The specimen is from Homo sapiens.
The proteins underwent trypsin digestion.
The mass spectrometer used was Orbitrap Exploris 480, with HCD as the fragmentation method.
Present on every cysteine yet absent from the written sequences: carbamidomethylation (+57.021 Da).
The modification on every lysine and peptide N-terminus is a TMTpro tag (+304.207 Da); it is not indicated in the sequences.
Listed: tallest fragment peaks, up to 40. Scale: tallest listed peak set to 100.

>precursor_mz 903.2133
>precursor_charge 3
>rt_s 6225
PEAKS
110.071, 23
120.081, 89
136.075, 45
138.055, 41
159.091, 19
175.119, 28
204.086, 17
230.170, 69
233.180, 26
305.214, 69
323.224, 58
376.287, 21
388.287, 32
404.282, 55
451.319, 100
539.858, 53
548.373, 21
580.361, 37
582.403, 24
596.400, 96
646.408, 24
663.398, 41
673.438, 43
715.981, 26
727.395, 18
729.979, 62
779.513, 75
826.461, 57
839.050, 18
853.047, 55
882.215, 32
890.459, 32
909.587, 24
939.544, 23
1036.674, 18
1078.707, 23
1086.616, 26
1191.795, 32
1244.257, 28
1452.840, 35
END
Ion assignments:
immonium F	120.081
immonium Y	136.075
cleaved tag	305.214
a1	376.287
b1	404.282
y1	451.319
b4^2+	539.858
y2	580.361
b5^2+	596.400
b3	646.408
y3-64	663.398
b7^2+	673.438
y3	727.395
b8^2+	729.979
b9^2+	779.513
y4-64	826.461
b10^2+	853.047
y4	890.459
b11^2+	909.587
y5-64	939.544
b4	1078.707
y6-64	1086.616
b5	1191.795
y10-64	1452.840
Candidate sequences: {"VLEKLPGLVFLYM[Oxidation]EK": 0.99}
Mods: oxidation on M13 | Chemical formula: C110[13C]21H214N20[15N]6O31S | Calculated mass: 2706.6216 Da | Share of listed intensity explained: 70% | Bond coverage: 12 of 14 | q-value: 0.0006 | From protein: Prolargin (PRELP, P51888) | Location: 145-159 | Precursor neutral mass: 2706.618 Da